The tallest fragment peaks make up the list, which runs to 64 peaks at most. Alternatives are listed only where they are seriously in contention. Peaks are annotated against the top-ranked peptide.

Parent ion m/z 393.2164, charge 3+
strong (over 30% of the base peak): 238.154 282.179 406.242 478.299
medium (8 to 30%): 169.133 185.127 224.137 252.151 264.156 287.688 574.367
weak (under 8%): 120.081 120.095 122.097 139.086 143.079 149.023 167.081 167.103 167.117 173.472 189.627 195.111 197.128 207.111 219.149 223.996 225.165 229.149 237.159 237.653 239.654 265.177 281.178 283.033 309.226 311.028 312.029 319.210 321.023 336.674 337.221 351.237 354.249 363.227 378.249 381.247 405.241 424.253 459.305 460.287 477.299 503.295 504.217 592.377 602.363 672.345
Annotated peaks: 167.117 = y1-H2O, 169.133 = internal PV-CO, 185.127 = y1, 197.128 = internal PV, 207.111 = b2-NH3, 224.137 = b2, 239.654 = y4 2+, 252.151 = b5-H3PO4 2+, 282.179 = y2, 309.226 = a3, 319.210 = b3-H2O, 337.221 = b3, 381.247 = y3, 406.242 = b4-H3PO4, 460.287 = y4-H2O, 478.299 = y4, 503.295 = b5-H3PO4, 504.217 = b4, 602.363 = b6-H3PO4
Top hit: GR(+10)LS(ph)PVPVPR(+10)
Confidence: 0.99
Competing matches: none
Modifications: a heavy SILAC label on R2, phosphorylation on S4 and a heavy SILAC label on R10 | Formula: C36[13C]12H85N8[15N]8O15P | Mass error: -0.8 ppm | Backbone bonds with an ion: 7 of 9 | Taxon: Homo sapiens | Observed mass: 1176.627 Da | Order taken from the database: G1-R2, P5-V6

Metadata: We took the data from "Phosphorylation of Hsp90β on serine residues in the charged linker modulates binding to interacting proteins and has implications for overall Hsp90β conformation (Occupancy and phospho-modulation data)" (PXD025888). The sample is from Homo sapiens. The instrument used was Orbitrap Fusion.